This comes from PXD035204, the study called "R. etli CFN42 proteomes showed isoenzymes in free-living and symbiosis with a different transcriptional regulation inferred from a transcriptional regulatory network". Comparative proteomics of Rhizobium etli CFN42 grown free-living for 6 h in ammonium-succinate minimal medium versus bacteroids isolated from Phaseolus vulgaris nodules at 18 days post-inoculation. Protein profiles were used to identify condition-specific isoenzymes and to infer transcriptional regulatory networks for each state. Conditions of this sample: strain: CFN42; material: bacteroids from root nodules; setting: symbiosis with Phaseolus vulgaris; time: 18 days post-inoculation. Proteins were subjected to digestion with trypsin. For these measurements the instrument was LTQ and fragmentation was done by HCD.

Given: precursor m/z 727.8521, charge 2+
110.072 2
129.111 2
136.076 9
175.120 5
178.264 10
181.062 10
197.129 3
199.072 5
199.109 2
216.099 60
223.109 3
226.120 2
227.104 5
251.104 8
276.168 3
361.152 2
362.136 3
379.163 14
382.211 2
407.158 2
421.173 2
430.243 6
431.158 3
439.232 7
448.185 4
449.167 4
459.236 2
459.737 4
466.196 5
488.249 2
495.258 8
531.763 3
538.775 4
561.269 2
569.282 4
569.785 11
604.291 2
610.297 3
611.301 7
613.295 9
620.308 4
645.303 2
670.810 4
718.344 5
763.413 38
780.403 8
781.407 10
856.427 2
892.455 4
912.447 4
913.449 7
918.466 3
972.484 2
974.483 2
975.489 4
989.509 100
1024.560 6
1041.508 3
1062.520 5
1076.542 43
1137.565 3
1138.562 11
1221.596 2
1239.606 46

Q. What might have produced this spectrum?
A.
1. SQYSPEPNIYTR, probability 99%

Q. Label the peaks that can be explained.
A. 175.120 [y1+], 276.168 [y2+], 439.232 [y3+], 763.413 [y6+], 382.211 [y6++], 892.455 [y7+], 989.509 [y8+], 495.258 [y8++], 1076.542 [y9+], 538.775 [y9++], 1239.606 [y10+], 620.308 [y10++], 216.099 [b2+], 379.163 [b3+], 466.196 [b4+], 972.484 [y8-NH3+], 1221.596 [y10-H2O+], 611.301 [y10-H2O++], 199.072 [b2-NH3+], 361.152 [b3-H2O+], 362.136 [b3-NH3+], 448.185 [b4-H2O+], 449.167 [b4-NH3+], 199.109 [int(PE-CO)], 223.109 [int(YS-CO)], 227.104 [int(PE)], 251.104 [int(YS)], 488.249 [int(PNIY)], 136.076 [imm(Y)]

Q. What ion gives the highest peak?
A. That's y8+ at m/z 989.509, in other words the last 8 residues (PEPNIYTR), charge 1+.

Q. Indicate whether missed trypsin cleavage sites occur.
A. There are none.

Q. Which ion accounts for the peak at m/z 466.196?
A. m/z 466.196 corresponds to b4+, i.e. the first 4 residues (SQYS), charge 1+.